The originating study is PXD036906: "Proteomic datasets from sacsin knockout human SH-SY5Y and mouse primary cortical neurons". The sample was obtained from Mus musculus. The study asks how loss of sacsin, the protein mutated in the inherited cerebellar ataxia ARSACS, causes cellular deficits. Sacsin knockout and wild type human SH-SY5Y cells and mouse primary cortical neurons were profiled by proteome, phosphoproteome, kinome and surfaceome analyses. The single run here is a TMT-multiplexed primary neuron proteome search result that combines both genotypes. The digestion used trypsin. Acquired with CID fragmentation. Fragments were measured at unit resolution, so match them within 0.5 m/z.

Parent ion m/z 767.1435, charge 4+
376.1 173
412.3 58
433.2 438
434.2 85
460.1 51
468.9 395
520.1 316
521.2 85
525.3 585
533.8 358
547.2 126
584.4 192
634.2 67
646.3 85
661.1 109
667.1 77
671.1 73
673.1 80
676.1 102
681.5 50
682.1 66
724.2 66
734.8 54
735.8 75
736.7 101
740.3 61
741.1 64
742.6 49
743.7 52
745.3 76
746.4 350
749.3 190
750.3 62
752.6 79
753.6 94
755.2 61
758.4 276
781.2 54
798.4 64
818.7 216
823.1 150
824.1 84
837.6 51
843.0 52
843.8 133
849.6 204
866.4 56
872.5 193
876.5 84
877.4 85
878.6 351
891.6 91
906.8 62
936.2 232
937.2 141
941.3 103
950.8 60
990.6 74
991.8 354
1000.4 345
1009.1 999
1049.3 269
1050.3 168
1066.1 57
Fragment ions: 376.1 (y1 +K(+229.16)) | 433.2 (y2 +G) | 520.1 (y3 +S) | 667.1 (y4 +F) | 724.2 (y5 +G) | 781.2 (y6 +G) | 533.8 (y9++ +PST) | 584.4 (y10++ +T) | 671.1 (y12++ +SS) | 735.8 (y13++ +E) | 843.8 (y15++ +QS) | 1009.1 (y18++ +PSF) | 676.1 (b4) | 823.1 (b5 +F) | 936.2 (b6 +I) | 525.3 (b7++ +L) | 798.4 (b12++) | 1000.4 (b16++) | 434.2 (y2 M+1) | 521.2 (y3 M+1) | 824.1 (b5 M+1) | 937.2 (b6 M+1)
Possible sequences:
- (+229.16)-SDPFFILPSFQSESSTPSTGGFSGK(+229.16), probability 0.99
Modifications: a TMT 6/10/11-plex tag on the N-terminus and a TMT 6/10/11-plex tag on K25 | Mass error: +0.4 ppm | Explained intensity: 48% | Bond coverage: 15 of 24 | Protein match: Brefeldin A-inhibited guanine nucleotide-exchange protein 3 (Arfgef3, Q3UGY8) | Residues the ladder does not order: S1-F4, P8-F10, Q11-S12, P17-T19